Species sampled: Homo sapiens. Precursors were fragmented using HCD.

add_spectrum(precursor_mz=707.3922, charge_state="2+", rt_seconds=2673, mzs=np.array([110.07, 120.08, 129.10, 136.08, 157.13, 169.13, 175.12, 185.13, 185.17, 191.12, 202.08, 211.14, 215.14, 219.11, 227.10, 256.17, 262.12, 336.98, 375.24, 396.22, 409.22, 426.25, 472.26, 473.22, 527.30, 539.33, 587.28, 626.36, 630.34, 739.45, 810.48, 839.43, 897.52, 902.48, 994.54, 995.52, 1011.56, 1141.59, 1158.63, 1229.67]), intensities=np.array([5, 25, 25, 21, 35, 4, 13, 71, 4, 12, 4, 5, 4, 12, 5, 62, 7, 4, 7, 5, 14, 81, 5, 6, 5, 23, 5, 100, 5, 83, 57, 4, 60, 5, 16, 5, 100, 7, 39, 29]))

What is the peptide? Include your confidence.
ALAFNSAISLPGPR
Match probability: 0.99
Could also be: nothing close

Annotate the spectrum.
imm(F) = 120.08, a2 = 157.13, y1 = 175.12, b2 = 185.13, int(AF-CO) = 191.12, int(NS) = 202.08, int(LP) = 211.14, int(AF) = 219.11, b3 = 256.17, int(FN) = 262.12, y4-NH3 = 409.22, y4 = 426.25, y5 = 539.33, b6-NH3 = 587.28, y6 = 626.36, y7 = 739.45, y8 = 810.48, y9 = 897.52, y10-NH3 = 994.54, y10 = 1011.56, y11-NH3 = 1141.59, y11 = 1158.63, y12 = 1229.67

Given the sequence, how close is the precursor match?
Compared with the calculated m/z (707.3961), the error amounts to -5.5 ppm.